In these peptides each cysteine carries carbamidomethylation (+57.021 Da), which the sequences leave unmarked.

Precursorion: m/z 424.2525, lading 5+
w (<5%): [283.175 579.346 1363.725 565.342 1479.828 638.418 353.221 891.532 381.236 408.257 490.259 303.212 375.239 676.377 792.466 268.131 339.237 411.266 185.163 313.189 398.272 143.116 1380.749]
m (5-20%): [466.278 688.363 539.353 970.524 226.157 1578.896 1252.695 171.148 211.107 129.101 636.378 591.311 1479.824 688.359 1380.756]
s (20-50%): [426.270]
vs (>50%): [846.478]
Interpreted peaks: y(3) 375.24, y(4) 490.26, y(5) 591.31, y(6) 688.36, y(9) 970.52, y(12) 1252.70, y(13) 1380.76, y(14) 1479.83, y(15) 1578.90, y(16)^2 846.48, b(2) 226.16, b(3) 313.19, b(4) 426.27, b(5) 539.35, b(6) 638.42, y(13)-NH3 1363.73, b(4)-H2O 408.26, internal GPK 283.18
Candidate peptides:
  KPSILVVQGPKPGKPTDLSR - 0.99
Formula: C95H165N27O27; Calculated monoisotopic mass: 2116.2368 Da; Precursor mass error: -5.0 ppm; Bonds covered: 12 of 19; Neutral mass: 2116.226 Da; Residues whose order the peaks leave open: K1-P2, G9-K11, P12-K14, L18-R20

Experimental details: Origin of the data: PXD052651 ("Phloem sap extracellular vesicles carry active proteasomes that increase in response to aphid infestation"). The sample is from Cucumis melo var. momordica. Enzyme used for proteolysis: trypsin. Recorded on TripleTOF 5600.